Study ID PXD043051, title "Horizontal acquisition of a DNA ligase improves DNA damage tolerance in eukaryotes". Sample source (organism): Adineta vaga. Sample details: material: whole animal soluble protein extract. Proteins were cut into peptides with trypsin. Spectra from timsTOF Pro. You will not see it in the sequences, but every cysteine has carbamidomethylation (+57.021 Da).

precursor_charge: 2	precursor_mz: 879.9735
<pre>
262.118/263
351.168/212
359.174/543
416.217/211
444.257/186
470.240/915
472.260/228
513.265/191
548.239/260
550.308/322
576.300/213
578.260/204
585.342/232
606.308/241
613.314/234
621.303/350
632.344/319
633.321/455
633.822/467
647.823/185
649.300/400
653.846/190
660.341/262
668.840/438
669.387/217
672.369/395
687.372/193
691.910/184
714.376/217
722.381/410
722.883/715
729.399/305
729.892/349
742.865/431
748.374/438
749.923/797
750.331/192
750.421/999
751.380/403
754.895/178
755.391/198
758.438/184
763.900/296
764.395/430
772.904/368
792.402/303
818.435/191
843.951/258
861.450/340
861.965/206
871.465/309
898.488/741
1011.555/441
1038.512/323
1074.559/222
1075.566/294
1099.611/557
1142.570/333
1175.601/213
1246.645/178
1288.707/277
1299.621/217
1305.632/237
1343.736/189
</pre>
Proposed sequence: TSLNPFPALSNIDTLR
Reliability: fairly confident
Mass error: +0.7 ppm
Cleavages seen: 6 of 15
Observed mass: 1757.932 Da
Order not shown by the fragments: T1-L3, P7-L9, S10-N11, I12-R16
What each peak is: 1099.611 y10, 672.369 y12++, 1142.570 b11, 550.308 y10++, 632.344 a6, 871.465 parent-NH3++, 729.399 y13++, 660.341 b6, 714.376 y6-NH3, 416.217 b4, 818.435 y7, 513.265 b5, 1343.736 y12
Probably co-isolated: FNPLLTNVIVAGMENK, 2+, precursor 880.48. Ions: 262.118 b2, 359.174 b3, 578.260 y5, 585.342 b5, 649.300 y6, 861.450 y8, 1074.559 y10